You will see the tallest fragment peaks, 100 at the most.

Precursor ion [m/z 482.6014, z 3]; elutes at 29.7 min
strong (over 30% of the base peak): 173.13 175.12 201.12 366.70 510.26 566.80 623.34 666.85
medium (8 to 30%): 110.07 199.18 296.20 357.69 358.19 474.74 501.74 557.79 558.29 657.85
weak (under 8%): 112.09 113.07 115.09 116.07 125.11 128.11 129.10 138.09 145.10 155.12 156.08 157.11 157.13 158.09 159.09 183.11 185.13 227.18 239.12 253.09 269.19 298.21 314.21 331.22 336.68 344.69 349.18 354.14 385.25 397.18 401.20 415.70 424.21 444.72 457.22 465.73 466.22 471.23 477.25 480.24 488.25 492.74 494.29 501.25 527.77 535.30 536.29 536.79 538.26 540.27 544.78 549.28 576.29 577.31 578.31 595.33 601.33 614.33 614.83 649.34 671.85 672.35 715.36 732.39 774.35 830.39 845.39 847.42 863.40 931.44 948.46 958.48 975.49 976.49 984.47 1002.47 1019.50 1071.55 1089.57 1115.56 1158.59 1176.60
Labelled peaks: {"y1": 175.12, "y2": 331.22, "y3": 494.29, "y4": 595.33, "y5": 732.39, "y5^2+": 366.70, "y6": 847.42, "y6^2+": 424.21, "y7": 948.46, "y7^2+": 474.74, "y8": 1019.50, "y8^2+": 510.26, "y9^2+": 566.80, "y10^2+": 623.34, "y11^2+": 666.85, "b2": 201.12, "b3": 314.21, "b10": 1115.56, "b10^2+": 558.29, "y1-H2O": 157.11, "y1-NH3": 158.09, "y3-NH3": 477.25, "y4-NH3": 578.31, "y5-NH3": 715.36, "y5-H2O^2+": 357.69, "y5-NH3^2+": 358.19, "y6-NH3": 830.39, "y6-NH3^2+": 415.70, "y7-NH3": 931.44, "y7-H2O^2+": 465.73, "y7-NH3^2+": 466.22, "y8-NH3": 1002.47, "y8-H2O^2+": 501.25, "y8-NH3^2+": 501.74, "y9-H2O^2+": 557.79, "y10-H2O^2+": 614.33, "y10-NH3^2+": 614.83, "y11-H2O^2+": 657.85, "b2-H2O": 183.11, "b3-H2O": 296.20, "b10-H2O^2+": 549.28, "a2": 173.13, "internal-IA-CO": 157.13, "internal-IA": 185.13, "internal-II-CO": 199.18, "internal-II": 227.18, "internal-HT": 239.12, "internal-DH": 253.09, "internal-IIA": 298.21, "internal-TDH": 354.14, "internal-SIIA": 385.25, "internal-IATD": 401.20, "immonium H": 110.07, "immonium R-NH3": 112.09}
Proposed peptides:
  LSIIATDHTYRR - very high, 99%
Modifications: none; Chemical formula: C63H104N20O19; Monoisotopic mass: 1444.7787 Da; Explained intensity: 87%; Precursor neutral mass: 1444.782 Da

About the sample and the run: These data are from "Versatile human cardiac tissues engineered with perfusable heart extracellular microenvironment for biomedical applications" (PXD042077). The sample was prepared from Sus scrofa domesticus. Sample conditions: material: decellularized heart extracellular matrix hydrogel. The digestion used trypsin. Mass spectrometer Q Exactive HF, fragmentation HCD.